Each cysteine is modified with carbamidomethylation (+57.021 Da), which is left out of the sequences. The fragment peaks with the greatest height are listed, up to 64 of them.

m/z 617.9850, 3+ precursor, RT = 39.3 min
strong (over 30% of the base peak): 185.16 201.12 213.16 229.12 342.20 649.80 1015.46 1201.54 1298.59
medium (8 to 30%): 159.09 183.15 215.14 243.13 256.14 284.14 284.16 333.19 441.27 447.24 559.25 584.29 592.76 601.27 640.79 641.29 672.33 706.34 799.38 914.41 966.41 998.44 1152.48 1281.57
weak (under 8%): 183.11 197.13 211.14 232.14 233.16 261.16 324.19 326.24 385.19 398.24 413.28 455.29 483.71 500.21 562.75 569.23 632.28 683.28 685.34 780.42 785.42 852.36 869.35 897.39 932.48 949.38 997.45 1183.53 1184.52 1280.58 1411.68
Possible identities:
1. VELVLPWTDNTHNWK | 50%
2. VEIVLPWTDNTHNWK | 50%
The I/L forms fit the peaks equally well.
Identified fragments (best match): {"333.19": "y2", "447.24": "y3", "584.29": "y4", "685.34": "y5", "799.38": "y6", "914.41": "y7", "1015.46": "y8", "1201.54": "y9", "601.27": "y9(2+)", "1298.59": "y10", "649.80": "y10(2+)", "1411.68": "y11", "706.34": "y11(2+)", "229.12": "b2", "342.20": "b3", "441.27": "b4", "284.14": "y4-17(2+)", "897.39": "y7-17", "997.45": "y8-18", "998.44": "y8-17", "1183.53": "y9-18", "1184.52": "y9-17", "592.76": "y9-17(2+)", "1280.58": "y10-18", "1281.57": "y10-17", "640.79": "y10-18(2+)", "641.29": "y10-17(2+)", "324.19": "b3-18", "201.12": "a2", "413.28": "a4", "183.15": "int LP-28", "185.16": "int LV-28", "211.14": "int LP", "213.16": "int LV", "215.14": "int EL-28", "243.13": "int EL", "326.24": "int LVL", "385.19": "int PWT", "455.29": "int ELVL", "500.21": "int PWTD", "159.09": "immonium W"}

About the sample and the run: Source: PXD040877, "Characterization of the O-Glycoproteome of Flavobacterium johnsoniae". Organism of origin: Flavobacterium johnsoniae UW101. Experimental condition: strain: UW101; extract: SDS-PAGE gel bands, trypsin digest. Proteolysis was carried out with trypsin. Data were collected on Orbitrap Fusion Lumos.